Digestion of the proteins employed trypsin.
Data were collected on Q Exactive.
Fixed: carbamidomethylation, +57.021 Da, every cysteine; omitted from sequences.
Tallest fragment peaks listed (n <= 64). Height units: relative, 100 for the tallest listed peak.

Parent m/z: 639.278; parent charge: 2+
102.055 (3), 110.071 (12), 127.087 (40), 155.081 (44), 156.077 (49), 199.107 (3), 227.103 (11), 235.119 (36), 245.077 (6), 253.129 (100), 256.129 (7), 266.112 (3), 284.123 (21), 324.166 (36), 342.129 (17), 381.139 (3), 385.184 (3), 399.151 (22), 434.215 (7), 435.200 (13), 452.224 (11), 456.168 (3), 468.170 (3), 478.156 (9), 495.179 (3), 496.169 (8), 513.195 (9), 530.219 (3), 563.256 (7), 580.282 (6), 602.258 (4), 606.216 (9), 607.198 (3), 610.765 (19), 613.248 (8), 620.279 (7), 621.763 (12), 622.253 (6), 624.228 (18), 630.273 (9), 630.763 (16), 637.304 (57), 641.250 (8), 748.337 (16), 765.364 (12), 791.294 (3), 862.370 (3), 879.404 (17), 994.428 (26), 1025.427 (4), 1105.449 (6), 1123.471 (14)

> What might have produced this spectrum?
{"GPEDNQGQQAPH": "secure, 99%"}

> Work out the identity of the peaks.
102.06 is imm(E), 110.07 is imm(H), 127.09 is a2, 155.08 is b2, 156.08 is y1, 199.11 is PE-CO internal, 227.10 is PE internal, 235.12 is y2-H2O, 245.08 is ED internal, 253.13 is y2, 256.13 is a3, 266.11 is b3-H2O, 284.12 is b3, 324.17 is y3, 342.13 is PED internal, 381.14 is b4-H2O, 385.18 is GQQA internal, 399.15 is b4, 434.22 is y4-H2O, 435.20 is y4-NH3, 452.22 is y4, 456.17 is PEDN internal, 495.18 is b5-H2O, 496.17 is b5-NH3, 513.20 is b5, 563.26 is y5-NH3, 580.28 is y5, 602.26 is y11-NH3^2, 610.77 is y11^2, 620.28 is y6-NH3, 624.23 is b6-NH3, 630.27 is precursor-H2O^2, 630.76 is precursor-NH3^2, 637.30 is y6, 641.25 is b6, 748.34 is y7-NH3, 765.36 is y7, 862.37 is y8-NH3, 879.40 is y8, 994.43 is y9, 1025.43 is b10, 1105.45 is b11-NH3, 1123.47 is y10

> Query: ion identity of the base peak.
The peak at m/z 253.129 comes from y2, that is, the last 2 residues (PH), charge 1+.

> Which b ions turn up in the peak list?
b2, b3, b4, b5, b6 and b10.

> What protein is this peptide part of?
Alveolin domain containing intermediate filament IMC4 (BN1205_024040, A0A0F7UX90), residues 413 to 424.

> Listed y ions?
y1, y2, y3, y4, y5, y6, y7, y8, y9, y10 and y11.